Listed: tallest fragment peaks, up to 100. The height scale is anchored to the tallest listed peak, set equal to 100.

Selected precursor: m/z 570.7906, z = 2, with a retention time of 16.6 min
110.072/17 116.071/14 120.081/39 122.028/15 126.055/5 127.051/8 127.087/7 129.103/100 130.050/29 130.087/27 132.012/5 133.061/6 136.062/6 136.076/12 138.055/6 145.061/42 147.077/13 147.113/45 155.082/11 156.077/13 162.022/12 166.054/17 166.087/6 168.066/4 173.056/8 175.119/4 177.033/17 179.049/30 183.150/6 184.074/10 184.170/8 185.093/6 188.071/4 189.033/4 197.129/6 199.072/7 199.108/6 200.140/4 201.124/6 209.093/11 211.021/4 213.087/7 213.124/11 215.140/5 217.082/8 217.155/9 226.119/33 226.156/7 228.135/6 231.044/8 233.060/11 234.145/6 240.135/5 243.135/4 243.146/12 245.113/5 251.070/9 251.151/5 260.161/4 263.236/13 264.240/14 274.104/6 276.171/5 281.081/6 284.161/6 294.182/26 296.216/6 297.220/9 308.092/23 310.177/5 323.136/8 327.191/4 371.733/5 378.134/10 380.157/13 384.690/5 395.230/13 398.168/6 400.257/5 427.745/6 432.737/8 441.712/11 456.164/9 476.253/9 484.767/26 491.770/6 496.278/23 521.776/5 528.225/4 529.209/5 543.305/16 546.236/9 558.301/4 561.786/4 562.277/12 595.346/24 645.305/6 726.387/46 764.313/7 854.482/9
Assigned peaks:
147.11: y_1+ +K
294.18: y_2+ +F
395.23: y_3+ +T
496.28: y_4+ +T
595.35: y_5+ +V
726.39: y_6+ +M
854.48: y_7+ +K
427.75: y_7++
484.77: y_8++ +N
173.06: b_2+ +GD
546.24: b_5+ +NKM
645.31: b_6+ +V
129.10: y_1-H2O+
130.09: y_1-NH3+
276.17: y_2-H2O+
476.25: y_8-NH3++
398.17: b_4-NH3+
528.23: b_5-H2O+
529.21: b_5-NH3+
145.06: a_2+
561.79: precursor-H2O++
562.28: precursor-NH3++
120.08: Imm-F
Suggested sequence: GDNKMVTTFK
Confidence: 99%
Modifications: none
Formula: C49H81N13O16S
Cleavages seen: 8 of 9
Source protein: Fatty acid-binding protein, liver (Fabp1, P12710)
Location: 87-96

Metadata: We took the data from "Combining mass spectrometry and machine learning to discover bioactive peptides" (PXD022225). Biological source: Mus musculus. Heat-stabilized tissue extracted with 0.5% acetic acid or 6 M urea, 10 kDa MWCO filtration, C8 StageTips, no reduction/alkylation; nano-LC C18 160 min gradient on Q Exactive/QE HF, top6 HCD DDA. These peptides were analyzed without prior protease digestion. Precursor fragmentation: HCD.